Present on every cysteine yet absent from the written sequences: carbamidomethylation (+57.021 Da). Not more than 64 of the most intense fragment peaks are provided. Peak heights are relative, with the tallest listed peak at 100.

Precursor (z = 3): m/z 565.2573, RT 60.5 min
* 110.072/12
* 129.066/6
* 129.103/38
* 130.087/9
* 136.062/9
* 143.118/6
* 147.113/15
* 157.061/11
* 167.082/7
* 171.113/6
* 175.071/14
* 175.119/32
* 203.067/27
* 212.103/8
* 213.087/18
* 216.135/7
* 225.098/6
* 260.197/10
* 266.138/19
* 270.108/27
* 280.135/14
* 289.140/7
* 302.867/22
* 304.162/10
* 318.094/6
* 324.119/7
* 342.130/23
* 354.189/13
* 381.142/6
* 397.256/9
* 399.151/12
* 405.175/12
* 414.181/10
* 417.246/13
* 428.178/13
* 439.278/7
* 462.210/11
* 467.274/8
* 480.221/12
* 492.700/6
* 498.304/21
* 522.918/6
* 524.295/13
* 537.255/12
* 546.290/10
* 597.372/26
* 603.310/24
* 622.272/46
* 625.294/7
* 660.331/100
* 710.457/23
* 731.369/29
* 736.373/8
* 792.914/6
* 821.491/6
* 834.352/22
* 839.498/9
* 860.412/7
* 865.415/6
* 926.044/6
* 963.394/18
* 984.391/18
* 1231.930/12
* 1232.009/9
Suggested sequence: RGS(ph)ALGPDEAGGELER
Reliability: near certain
Not ruled out: n/a
Modified residues: phosphorylation on S3; Molecular formula: C65H109N22O29P; Bond coverage: 9 of 15; Source protein: Liprin-alpha-3 (PPFIA3, O75145); Order not shown by the fragments: R1-G6, P7-D8
Labelled peaks:
mz,ion
175.119,y1
270.108,int GPD
304.162,y2
324.119,int PDE-H2O
342.130,int PDE
354.189,b4-H3PO4
399.151,int GPDE
417.246,y3
467.274,b5-H3PO4
524.295,b6-H3PO4
546.290,y4
603.310,y5
622.272,b6
660.331,y6
731.369,y7
736.373,b8-H3PO4
834.352,b8
860.412,y8
865.415,b9-H3PO4
963.394,b9

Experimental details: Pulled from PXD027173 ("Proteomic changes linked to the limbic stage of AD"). Sample origin: Homo sapiens. Sample conditions: material: brain tissue, entorhinal cortex; clinical group: Alzheimer's disease (Braak stage III-IV); extract: Fe(III)-IMAC phosphopeptide enrichment. Proteolysis: trypsin. Fragmentation was carried out by HCD, with Q Exactive HF as the instrument.